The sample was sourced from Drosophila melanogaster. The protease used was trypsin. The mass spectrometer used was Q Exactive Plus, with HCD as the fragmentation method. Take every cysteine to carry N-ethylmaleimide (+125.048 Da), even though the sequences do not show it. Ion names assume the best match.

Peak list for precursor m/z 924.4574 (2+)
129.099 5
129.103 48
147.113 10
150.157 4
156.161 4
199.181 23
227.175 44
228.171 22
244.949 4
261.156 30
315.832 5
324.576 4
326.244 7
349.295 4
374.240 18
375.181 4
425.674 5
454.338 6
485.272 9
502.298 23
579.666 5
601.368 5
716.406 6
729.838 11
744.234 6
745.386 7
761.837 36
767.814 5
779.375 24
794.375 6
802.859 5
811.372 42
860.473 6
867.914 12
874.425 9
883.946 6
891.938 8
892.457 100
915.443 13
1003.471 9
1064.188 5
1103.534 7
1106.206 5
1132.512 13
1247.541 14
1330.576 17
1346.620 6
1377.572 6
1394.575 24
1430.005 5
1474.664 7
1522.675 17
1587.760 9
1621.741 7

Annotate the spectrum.
* 147.113 = y1 +K
* 261.156 = y2 +N
* 374.240 = y3 +L
* 502.298 = y4 +Q
* 745.386 = y6 +QD
* 874.425 = y7 +E
* 1003.471 = y8 +E
* 1132.512 = y9 +E
* 1247.541 = y10 +D
* 1394.575 = y11 +M[+15.9949]
* 1522.675 = y12 +K
* 761.837 = y12^2+
* 1621.741 = y13 +V
* 811.372 = y13^2+
* 867.914 = y14^2+ +I
* 227.175 = b2 +II
* 326.244 = b3 +V
* 454.338 = b4 +K
* 601.368 = b5 +M[+15.9949]
* 716.406 = b6 +D
* 1103.534 = b9 +EEE
* 1346.620 = b11 +QD
* 1474.664 = b12 +Q
* 1587.760 = b13 +L
* 794.375 = b13^2+
* 129.103 = y1-H2O
* 485.272 = y4-NH3
* 1330.576 = y11-CH4SO
* 729.838 = y12-CH4SO^2+
* 779.375 = y13-CH4SO^2+
* 802.859 = y13-NH3^2+
* 199.181 = a2
* 892.457 = p-CH4SO^2+
* 915.443 = p-H2O^2+
* 228.171 = int. VK

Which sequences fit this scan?
IIVKM[+15.9949]DEEEQDQLNK
Posterior probability: 99%
Next best: none in contention

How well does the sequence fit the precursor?
The theoretical m/z is 924.4564, which gives an error of +1.1 ppm.

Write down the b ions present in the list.
b2, b3, b4, b5, b6, b9, b11, b12 and b13.

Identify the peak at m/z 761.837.
The peak at m/z 761.837 is assigned to y12^2+, which represents the last 12 residues (KMDEEEQDQLNK), charge 2+.